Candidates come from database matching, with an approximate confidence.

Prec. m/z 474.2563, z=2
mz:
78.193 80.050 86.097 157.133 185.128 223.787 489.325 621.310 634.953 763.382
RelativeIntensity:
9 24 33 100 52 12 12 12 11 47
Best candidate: ALAAFNANR (90%)
PTMs: none | Error: -0.4 ppm | Intensity explained: 78% | Cleavages seen: 2 of 8 | Source protein: Enolase (eno, A0A060HIS3) | Location: 60-68 | Protein's organism: Nitrososphaera viennensis | Observed mass: 946.498 Da | Residues whose order the peaks leave open: A1-L2, F5-R9
Peak assignments:
86.097	L/I immonium
157.133	a2
185.128	b2
621.310	y5
763.382	y7

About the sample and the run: The sample derives from Nitrososphaera viennensis EN76. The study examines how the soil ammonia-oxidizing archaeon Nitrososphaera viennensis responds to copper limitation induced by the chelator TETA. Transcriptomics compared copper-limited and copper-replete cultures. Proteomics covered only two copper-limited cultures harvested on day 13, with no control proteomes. The sample: strain: EN76; material: cells; treatment: copper limitation (TETA chelator); time: 13 days; extract: TRIzol protein extract. Digestion enzyme: trypsin. These spectra were measured on Q Exactive Plus. The peak lists were processed by MaxQuant, which moves fragments of known charge to their 1+ m/z.